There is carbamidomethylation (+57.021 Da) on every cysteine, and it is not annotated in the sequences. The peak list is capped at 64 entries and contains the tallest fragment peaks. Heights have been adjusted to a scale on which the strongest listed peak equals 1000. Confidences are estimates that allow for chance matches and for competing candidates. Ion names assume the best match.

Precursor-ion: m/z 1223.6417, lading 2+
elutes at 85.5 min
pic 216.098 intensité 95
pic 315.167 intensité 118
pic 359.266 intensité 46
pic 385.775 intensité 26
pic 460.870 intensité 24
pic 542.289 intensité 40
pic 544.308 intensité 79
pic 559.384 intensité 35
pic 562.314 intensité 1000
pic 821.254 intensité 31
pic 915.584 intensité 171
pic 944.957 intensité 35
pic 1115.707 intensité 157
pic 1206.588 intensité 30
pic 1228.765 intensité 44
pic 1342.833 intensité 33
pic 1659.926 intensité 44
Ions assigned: 359.266 -> y3; 559.384 -> y5; 915.584 -> y9; 1115.707 -> y11; 1342.833 -> y13; 216.098 -> b2; 315.167 -> b3
Hits:
- SQVLDDEDSNNITVGSLVTVLVK isolated at M+1, probability 85%
- something unlisted, probability 15%
Bond coverage: 7 of 22
Protein: Translocation protein SEC63 homolog (SEC63, Q9UGP8)
Location: 451-473
Measured neutral mass: 2445.269 Da (M+1 peak)

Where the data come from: Sample origin: Homo sapiens. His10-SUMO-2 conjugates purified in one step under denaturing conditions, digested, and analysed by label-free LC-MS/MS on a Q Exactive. Experimental condition: strain: U2OS; treatment: hydroxyurea; time: 24 h; extract: His10-SUMO-2 conjugate purification (denaturing). The proteins were cleaved with trypsin. The fragments were produced by HCD.